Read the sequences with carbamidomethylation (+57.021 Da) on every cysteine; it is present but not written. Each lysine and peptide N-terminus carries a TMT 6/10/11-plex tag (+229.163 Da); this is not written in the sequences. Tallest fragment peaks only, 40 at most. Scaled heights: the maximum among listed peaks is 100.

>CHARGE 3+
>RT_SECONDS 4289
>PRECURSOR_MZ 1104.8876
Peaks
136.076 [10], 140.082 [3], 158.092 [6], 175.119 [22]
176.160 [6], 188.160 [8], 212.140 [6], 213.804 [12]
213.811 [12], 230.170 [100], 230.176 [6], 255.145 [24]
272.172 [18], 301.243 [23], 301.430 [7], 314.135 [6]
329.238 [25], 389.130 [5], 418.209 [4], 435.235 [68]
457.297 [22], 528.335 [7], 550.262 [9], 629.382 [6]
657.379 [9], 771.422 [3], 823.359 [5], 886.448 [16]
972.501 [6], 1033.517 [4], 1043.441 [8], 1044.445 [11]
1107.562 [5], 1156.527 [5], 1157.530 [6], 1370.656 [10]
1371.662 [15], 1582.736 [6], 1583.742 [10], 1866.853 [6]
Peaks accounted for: y1 +R = 175.12, y2 +P = 272.17, y3 +Y = 435.24, y4 +D = 550.26, y7 +SGE = 823.36, y9 +GY = 1043.44, y10 +I = 1156.53, y12 +TI = 1370.66, y14 +PD = 1582.74, b1 +V = 329.24, b2 +Q = 457.30, b3 +A = 528.34, b4 +E = 657.38, b5 +N = 771.42, b6 +D = 886.45, b7 +F = 1033.52, y1-NH3 = 158.09, y2-NH3 = 255.15, y3-NH3 = 418.21, a1 = 301.24, a4 = 629.38, int(PDT) = 314.14, int(SGED) = 389.13, imm. Y = 136.08, cleaved tag = 230.17, y9 isotope = 1044.45, y10 isotope = 1157.53, y12 isotope = 1371.66, y14 isotope = 1583.74
Peptide candidates:
1. VQAENDFGKGPEPDTIIGYSGEDYPR, secure
Molecular formula: C141[13C]8H224N34[15N]2O49
Monoisotopic mass: 3311.6352 Da
Mass error: +1.7 ppm
Intensity explained: 86%
Protein: Neurofascin (Nfasc, A0A087WPX3)
Stretches of unproven order: G8-E12, P13-D14, T15-I16, G18-Y19, S20-E22

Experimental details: The sample originates from Mus musculus. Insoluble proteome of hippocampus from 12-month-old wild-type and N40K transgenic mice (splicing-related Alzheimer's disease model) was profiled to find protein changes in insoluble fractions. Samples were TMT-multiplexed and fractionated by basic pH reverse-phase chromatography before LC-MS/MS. The sample: run type: fraction series; material: hippocampus; time: 12 months of age; extract: RIPA-insoluble fraction (8 M urea, 2% SDS); tmt mix: wild type and N40K transgenic; fraction: 32. Protease for the digest: trypsin. Spectra were recorded on Q Exactive HF using HCD fragmentation.